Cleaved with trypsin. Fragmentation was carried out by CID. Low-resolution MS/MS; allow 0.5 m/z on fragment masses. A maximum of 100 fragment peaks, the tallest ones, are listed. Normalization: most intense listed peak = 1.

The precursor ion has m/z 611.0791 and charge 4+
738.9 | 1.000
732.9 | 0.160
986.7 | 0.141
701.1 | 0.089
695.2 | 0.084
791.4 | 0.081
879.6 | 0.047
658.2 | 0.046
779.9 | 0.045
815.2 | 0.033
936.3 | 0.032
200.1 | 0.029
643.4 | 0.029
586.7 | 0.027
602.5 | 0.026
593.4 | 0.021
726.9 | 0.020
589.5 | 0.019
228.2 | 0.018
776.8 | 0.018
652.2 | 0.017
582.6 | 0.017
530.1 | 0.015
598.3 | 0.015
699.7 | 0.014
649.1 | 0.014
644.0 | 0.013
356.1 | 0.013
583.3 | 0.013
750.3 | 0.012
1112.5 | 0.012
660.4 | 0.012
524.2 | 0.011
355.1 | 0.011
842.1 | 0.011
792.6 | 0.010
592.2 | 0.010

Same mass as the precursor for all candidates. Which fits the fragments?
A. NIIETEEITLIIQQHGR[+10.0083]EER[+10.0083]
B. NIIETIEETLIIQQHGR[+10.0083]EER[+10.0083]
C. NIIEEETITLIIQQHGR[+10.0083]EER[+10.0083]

B, namely NIIETIEETLIIQQHGR[+10.0083]EER[+10.0083]. How many b and y ions match? 12 for A, 14 for B and 11 for C.

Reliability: very strong
Fragment ions: 200.1 a2, 643.4 y10++, 658.2 y16+++, 695.2 y17-H2O+++, 701.1 y17+++, 732.9 y18-H2O+++, 738.9 y18+++, 815.2 y13++, 936.3 y15++, 986.7 y16++